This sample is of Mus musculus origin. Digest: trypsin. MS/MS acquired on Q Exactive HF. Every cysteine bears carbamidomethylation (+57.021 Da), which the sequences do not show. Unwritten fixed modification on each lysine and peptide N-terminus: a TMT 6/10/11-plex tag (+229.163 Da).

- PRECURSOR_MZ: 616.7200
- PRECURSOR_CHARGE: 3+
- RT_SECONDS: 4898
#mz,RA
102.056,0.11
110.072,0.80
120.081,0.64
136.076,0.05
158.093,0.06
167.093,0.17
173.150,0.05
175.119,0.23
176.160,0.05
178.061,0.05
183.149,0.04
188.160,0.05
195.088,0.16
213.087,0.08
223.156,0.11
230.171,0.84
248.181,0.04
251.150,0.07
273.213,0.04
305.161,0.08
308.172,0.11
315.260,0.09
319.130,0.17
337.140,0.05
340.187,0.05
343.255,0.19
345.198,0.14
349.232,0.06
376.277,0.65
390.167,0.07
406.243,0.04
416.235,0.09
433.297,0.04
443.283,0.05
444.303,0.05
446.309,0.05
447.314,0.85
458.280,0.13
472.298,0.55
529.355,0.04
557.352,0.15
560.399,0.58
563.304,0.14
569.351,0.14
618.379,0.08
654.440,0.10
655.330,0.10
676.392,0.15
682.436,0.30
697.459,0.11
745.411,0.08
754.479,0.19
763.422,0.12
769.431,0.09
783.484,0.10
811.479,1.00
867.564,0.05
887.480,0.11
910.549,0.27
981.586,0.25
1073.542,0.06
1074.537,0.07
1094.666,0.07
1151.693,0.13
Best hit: IEPLEVALGHLAK, confident
Explained intensity: 70% | Bonds covered: 12 of 12 | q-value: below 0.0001 | Protein: Titin (Ttn, A2ASS6) | Organism: Mus musculus | Neutral mass: 1847.138 Da
Explained peaks: 102.06 immonium E | 110.07 immonium H | 167.09 internal GH-CO | 195.09 internal GH | 223.16 internal HL-CO | 230.17 intact tag | 251.15 internal HL | 308.17 internal LGH | 315.26 a1 | 340.19 internal EPL | 343.26 b1 | 349.23 y4++ | 376.28 y1 | 444.30 a2 | 447.31 y2 | 472.30 b2 | 560.40 y3 | 569.35 b3 | 654.44 a4 | 682.44 b4 | 697.46 y4 | 754.48 y5 | 783.48 a5 | 811.48 b5 | 867.56 y6 | 910.55 b6 | 981.59 b7 | 1094.67 b8 | 1151.69 b9
Likely also present: DAFLSFFR [z=2] - 175.12 y1 | 416.24 b2 | 563.30 b3 | 676.39 b4 | 763.42 b5 | 887.48 y7